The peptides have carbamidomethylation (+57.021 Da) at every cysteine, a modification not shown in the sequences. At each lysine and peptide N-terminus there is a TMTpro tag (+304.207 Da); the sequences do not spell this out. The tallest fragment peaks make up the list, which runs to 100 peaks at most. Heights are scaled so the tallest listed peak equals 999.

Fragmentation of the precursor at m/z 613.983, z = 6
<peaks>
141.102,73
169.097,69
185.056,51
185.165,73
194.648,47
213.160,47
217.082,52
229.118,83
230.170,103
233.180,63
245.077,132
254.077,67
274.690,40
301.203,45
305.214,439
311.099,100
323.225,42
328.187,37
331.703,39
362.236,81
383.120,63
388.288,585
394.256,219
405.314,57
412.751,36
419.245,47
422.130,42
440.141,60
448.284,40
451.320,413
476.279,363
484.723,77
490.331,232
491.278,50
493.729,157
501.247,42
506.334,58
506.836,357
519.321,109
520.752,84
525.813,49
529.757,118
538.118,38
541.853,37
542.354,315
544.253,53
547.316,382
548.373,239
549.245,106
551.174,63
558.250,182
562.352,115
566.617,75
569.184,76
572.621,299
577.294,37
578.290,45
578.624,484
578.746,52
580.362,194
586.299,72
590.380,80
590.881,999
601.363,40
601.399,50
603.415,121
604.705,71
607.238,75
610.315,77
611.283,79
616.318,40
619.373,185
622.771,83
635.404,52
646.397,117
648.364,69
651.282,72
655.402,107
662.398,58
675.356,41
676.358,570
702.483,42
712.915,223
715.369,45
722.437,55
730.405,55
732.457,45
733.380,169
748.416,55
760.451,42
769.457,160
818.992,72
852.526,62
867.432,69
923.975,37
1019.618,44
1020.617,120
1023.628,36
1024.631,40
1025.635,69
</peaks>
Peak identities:
* 141.10 = internal PA-CO
* 169.10 = internal PA
* 185.17 = internal LV-CO
* 213.16 = internal LV
* 217.08 = internal DE-CO
* 229.12 = internal ID
* 245.08 = internal DE
* 305.21 = intact tag
* 328.19 = internal VID
* 362.24 = b1
* 394.26 = y5+++
* 448.28 = a2
* 451.32 = y1
* 476.28 = b2
* 490.33 = internal GK
* 506.84 = y3++
* 519.32 = a3
* 542.35 = y4++
* 547.32 = b3
* 562.35 = y2-H2O
* 580.36 = y2
* 590.88 = y5++
* 601.36 = internal EGK-H2O
* 601.40 = internal PAK
* 603.42 = internal GKL
* 619.37 = internal EGK
* 646.40 = y6-H2O++
* 648.36 = a4
* 655.40 = y6++
* 676.36 = b4
* 702.48 = internal GKLV
* 712.92 = y7++
* 715.37 = b5-H2O
* 732.46 = internal EGKL
* 733.38 = b5
* 748.42 = internal EEGK
* 760.45 = y8-H2O++
* 769.46 = y8++
* 818.99 = y9++
Best candidate: GNAEGS(ph)S(ph)DEEGKLVIDEPAKEK
Conf.: secure
Modified residues: phosphorylation on S6 and phosphorylation on S7 | Monoisotopic mass: 3677.8585 Da | Explained intensity: 57% | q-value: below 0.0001 | From protein: Hepatoma-derived growth factor (HDGF, P51858) | Residues: 127-148 | Residues the ladder does not order: S6-L13

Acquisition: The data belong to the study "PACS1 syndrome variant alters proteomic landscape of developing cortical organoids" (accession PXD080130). The sample was obtained from Homo sapiens. Recorded for this sample: material: cortical organoids. Protein digestion was performed with trypsin. Note that the data were acquired on Orbitrap Fusion Lumos with HCD fragmentation.